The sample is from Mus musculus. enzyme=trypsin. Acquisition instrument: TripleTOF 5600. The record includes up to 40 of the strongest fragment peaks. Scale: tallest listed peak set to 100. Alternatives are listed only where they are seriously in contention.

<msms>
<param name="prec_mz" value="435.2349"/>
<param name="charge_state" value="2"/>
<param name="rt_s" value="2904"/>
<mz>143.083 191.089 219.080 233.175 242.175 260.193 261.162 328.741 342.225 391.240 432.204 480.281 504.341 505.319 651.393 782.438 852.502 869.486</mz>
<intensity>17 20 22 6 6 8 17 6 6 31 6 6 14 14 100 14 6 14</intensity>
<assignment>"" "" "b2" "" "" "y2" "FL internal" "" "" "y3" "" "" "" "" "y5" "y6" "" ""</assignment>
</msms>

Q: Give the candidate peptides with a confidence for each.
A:
* SMFLMIK | 0.99

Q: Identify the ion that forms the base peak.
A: At m/z 651.393: y5, corresponding to the last 5 residues (FLMIK), charge 1+.